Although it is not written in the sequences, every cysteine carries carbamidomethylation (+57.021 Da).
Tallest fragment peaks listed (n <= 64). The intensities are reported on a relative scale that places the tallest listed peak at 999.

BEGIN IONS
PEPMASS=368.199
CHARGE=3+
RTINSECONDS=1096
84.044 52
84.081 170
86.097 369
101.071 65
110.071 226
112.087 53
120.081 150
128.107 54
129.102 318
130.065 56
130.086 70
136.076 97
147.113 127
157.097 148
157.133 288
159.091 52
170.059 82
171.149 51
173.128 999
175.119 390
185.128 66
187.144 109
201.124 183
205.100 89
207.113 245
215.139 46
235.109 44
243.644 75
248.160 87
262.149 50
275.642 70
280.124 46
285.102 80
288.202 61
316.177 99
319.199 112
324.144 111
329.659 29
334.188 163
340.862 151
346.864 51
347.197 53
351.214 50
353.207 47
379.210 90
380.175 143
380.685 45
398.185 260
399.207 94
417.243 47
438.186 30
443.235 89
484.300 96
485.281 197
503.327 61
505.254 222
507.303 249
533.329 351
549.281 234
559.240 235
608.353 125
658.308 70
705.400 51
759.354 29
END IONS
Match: HM[+15.9949]LPTGFRK - confident, 99%
Calculated mass: 1101.5753 Da; Matched intensity: 31%; From protein: 60S ribosomal protein L32 (100115795, K7J204); Taxon: Nasonia vitripennis
Fragment ions: 84.081 [K-NH3 immonium] | 86.097 [L/I immonium] | 110.071 [H immonium] | 112.087 [R-NH3 immonium] | 120.081 [F immonium] | 129.102 [y1-H2O] | 130.086 [y1-NH3] | 147.113 [y1] | 285.102 [b2] | 334.188 [b3-CH4SO] | 346.864 [prec-CH4SO^3] | 347.197 [prec-CH4SO^3 13C] | 353.207 [y6^2] | 380.175 [b3-H2O] | 398.185 [b3] | 507.303 [y4] | 608.353 [y5] | 705.400 [y6]

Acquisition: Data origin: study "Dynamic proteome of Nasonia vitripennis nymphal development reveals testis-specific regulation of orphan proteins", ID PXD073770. The specimen is from Nasonia vitripennis. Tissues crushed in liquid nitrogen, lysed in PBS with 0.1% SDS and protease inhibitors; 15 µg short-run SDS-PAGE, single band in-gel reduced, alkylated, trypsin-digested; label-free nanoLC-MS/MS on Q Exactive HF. Enzymatic digestion was performed using trypsin. Instrument for these spectra: Q Exactive HF.